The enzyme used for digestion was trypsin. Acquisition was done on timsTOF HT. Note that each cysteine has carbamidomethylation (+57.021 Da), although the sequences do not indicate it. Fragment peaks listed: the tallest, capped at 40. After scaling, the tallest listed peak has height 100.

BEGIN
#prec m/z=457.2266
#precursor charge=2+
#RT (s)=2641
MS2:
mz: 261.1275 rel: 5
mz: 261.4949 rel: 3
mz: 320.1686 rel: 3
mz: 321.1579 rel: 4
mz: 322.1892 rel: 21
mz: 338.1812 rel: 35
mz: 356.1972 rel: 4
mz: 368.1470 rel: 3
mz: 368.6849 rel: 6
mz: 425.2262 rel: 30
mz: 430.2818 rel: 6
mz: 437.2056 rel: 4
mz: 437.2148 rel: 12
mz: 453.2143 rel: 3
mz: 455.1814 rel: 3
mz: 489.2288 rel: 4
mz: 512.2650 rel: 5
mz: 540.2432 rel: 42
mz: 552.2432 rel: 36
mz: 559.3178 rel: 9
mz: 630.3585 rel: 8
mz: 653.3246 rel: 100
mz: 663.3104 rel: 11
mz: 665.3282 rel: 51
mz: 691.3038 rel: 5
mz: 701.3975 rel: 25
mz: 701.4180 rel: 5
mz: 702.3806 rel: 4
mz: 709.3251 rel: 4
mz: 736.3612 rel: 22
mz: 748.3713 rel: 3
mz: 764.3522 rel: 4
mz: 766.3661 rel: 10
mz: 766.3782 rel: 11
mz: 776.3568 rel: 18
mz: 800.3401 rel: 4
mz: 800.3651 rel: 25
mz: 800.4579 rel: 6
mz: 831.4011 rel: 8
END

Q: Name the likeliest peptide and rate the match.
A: LM[+15.9949]ISDYR (prob. 99%)

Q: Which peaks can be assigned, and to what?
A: 338.1812: y2, 453.2143: y3, 540.2432: y4, 653.3246: y5, 800.3651: y6, 261.1275: b2, 321.1579: y2-NH3, 736.3612: y6-CH4SO, 356.1972: b3-H2O, 425.2262: precursor-CH4SO++

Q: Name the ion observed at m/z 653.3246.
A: The ion at m/z 653.3246 is y5, corresponding to the last 5 residues (ISDYR), charge 1+.

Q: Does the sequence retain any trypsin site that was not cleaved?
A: Zero.